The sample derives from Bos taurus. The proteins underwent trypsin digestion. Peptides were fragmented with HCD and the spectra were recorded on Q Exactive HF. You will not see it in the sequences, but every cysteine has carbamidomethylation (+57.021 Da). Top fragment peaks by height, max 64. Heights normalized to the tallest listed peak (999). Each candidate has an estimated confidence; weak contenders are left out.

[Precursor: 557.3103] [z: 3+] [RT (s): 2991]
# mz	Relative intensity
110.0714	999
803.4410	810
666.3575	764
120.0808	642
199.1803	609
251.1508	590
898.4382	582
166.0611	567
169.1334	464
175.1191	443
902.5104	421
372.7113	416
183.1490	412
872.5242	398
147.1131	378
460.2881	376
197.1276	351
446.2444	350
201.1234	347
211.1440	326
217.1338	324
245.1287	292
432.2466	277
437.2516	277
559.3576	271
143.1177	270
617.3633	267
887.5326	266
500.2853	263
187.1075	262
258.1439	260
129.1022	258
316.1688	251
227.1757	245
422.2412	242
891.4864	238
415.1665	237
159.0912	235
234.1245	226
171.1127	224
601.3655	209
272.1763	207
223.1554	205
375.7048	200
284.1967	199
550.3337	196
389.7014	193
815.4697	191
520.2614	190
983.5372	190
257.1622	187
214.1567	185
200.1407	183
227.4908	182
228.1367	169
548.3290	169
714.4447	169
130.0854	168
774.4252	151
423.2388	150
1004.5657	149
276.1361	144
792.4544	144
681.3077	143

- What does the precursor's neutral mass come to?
  Multiplying (m/z − 1.00728) by 3 gives a neutral mass of 1668.909 Da.

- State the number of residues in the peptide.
  Its length is 14 residues.

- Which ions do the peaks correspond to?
  y1 +K at 147.1131; y3 +FQ at 422.2412; y5 +PF at 666.3575; y8 +GFI at 983.5372; b2 +IH at 251.1508; b4 +SV at 437.2516; b5 +L at 550.3337; b7++ +HG at 372.7113; b8 +F at 891.4864; b8++ at 446.2444; b9 +I at 1004.5657; y1-H2O at 129.1022; y1-NH3 at 130.0854; y2-H2O at 257.1622; y2-NH3 at 258.1439; a2 at 223.1554; H immonium at 110.0714; F immonium at 120.0808

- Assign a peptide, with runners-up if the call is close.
  IHSVLHGFIPFFQK, 99%

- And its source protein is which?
  Transmembrane protein 40 (TMEM40, G3X8F9), residues 211 to 224.

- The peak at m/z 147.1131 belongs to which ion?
  Peak m/z 147.1131 -> y1: the last residue (K), charge 1+.

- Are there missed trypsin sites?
  None were missed.